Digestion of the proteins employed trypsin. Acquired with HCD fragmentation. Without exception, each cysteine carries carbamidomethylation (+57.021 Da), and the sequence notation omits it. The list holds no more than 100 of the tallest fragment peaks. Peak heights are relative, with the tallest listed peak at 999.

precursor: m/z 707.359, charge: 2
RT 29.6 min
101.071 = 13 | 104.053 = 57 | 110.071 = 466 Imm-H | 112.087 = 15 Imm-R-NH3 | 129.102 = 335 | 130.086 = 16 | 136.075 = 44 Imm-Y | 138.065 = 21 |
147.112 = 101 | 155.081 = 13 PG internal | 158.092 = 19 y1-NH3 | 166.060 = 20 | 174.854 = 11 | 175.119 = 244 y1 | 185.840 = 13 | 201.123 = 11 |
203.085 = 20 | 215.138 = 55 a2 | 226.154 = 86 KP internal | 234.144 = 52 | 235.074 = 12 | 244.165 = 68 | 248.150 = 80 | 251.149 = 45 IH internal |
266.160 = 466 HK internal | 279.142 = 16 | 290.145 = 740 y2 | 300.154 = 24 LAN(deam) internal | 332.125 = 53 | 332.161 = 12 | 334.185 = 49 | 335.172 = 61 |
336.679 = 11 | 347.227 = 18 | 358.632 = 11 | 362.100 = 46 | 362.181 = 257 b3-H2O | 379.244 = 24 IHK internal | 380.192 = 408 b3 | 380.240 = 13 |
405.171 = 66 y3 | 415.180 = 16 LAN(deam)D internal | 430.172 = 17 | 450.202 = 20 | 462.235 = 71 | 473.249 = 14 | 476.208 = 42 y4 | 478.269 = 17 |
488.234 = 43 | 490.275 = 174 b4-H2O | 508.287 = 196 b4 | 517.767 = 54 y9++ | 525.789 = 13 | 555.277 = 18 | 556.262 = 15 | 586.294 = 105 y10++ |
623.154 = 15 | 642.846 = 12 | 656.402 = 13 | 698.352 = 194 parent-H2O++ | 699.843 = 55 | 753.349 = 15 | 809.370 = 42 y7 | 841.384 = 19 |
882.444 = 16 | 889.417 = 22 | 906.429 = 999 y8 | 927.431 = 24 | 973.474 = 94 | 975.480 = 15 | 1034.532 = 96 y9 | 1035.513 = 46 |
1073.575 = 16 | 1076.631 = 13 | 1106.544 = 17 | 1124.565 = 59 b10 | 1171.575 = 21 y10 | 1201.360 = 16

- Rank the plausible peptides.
  EIHKPGYLAN(deam)DR (almost certain)

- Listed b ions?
  b3, b4 and b10.

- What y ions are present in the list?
  y1, y2, y3, y4, y7, y8, y9 and y10.

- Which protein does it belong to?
  Radixin (RDX, P35241), residues 140 to 151.

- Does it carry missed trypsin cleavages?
  No.